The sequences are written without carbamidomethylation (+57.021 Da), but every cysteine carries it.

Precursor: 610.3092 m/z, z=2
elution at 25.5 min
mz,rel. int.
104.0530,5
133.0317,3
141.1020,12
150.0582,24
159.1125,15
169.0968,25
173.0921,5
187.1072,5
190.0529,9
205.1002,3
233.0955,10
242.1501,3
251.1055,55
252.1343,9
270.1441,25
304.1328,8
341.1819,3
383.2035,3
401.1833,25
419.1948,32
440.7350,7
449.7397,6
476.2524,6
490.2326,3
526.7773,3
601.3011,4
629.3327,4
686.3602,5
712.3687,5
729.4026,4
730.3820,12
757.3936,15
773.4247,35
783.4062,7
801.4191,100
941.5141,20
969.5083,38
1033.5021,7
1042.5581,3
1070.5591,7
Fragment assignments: 801.4191 -> b8; 251.1055 -> y2; 969.5083 -> b10; 773.4247 -> a8; 419.1948 -> y4; 169.0968 -> b2-18; 401.1833 -> y4-18; 270.1441 -> internal TAP; 150.0582 -> y1; 941.5141 -> a10; 159.1125 -> a2; 730.3820 -> b7; 233.0955 -> y2-18; 252.1343 -> internal TAP-18; 304.1328 -> y3-18; 440.7350 -> b9-18^2; 1070.5591 -> b11; 1033.5021 -> y10; 783.4062 -> b8-18; 449.7397 -> b9^2; 476.2524 -> b10-18^2; 173.0921 -> internal TA; 104.0530 -> Imm-M; 187.1072 -> b2; 712.3687 -> b7-18; 601.3011 -> p-18^2; 629.3327 -> b6; 490.2326 -> y5; 1042.5581 -> a11; 383.2035 -> b4-17; 341.1819 -> internal TAPA; 526.7773 -> b11-18^2
Matches:
* SVGRQTTAPATM | 99%
Mods: none | Monoisotopic mass: 1218.6027 Da | Precursor error: +1.0 ppm | Bond coverage: 7 of 11 | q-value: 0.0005 | Protein: Calcium/calmodulin-dependent protein kinase type II subunit beta (CAMK2B, Q13554) | Organism: Homo sapiens | Neutral mass: 1218.604 Da | Residues whose order the peaks leave open: S1-V2, G3-T6

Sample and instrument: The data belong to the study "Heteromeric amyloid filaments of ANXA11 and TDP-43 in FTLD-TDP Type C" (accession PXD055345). organism=Homo sapiens. Recorded for this sample: material: prefrontal cortex, sarkosyl-insoluble filament extract; clinical group: FTLD-TDP type C; extract: sarkosyl-insoluble, chymotrypsin digest; fraction: 2. Digestion of the proteins employed chymotrypsin. Tandem mass spectra were obtained on Q Exactive Plus by means of HCD fragmentation.